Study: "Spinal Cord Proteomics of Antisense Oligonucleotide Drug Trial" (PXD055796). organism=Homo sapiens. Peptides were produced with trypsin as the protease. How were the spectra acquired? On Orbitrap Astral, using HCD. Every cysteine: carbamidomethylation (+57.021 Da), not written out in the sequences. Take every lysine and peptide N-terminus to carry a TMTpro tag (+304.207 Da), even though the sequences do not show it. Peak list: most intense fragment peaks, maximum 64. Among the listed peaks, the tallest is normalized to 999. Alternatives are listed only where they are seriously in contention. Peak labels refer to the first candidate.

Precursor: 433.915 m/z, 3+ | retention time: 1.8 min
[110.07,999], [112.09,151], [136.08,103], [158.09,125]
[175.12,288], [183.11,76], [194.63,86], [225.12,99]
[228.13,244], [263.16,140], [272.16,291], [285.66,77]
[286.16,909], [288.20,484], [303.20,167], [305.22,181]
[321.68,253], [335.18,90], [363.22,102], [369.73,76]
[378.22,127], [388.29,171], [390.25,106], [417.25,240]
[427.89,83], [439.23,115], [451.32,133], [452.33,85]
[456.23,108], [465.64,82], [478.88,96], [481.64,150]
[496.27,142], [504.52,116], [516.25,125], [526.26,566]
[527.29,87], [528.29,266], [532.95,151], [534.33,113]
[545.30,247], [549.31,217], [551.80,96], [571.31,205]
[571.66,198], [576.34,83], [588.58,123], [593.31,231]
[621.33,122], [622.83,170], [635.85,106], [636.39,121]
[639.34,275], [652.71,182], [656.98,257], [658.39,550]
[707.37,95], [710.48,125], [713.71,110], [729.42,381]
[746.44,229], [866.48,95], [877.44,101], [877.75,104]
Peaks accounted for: 175.12: y1 +R; 288.20: y2 +L; 417.25: y3 +E; 545.30: y4 +Q; 658.39: y5 +L; 729.42: y6 +A; 866.48: y7 +H; 571.31: b2 +EH; 286.16: b2(2+); 321.68: b3(2+) +A; 378.22: b4(2+) +L; 158.09: y1-NH3; 527.29: y4-H2O; 110.07: Imm-H; 112.09: Imm-R-NH3
Peptide call: EHALQELR (confidence 0.99)
PTMs: only the fixed ones
Monoisotopic mass: 1298.7267 Da
Explained intensity: 41%
Precursor neutral mass: 1298.723 Da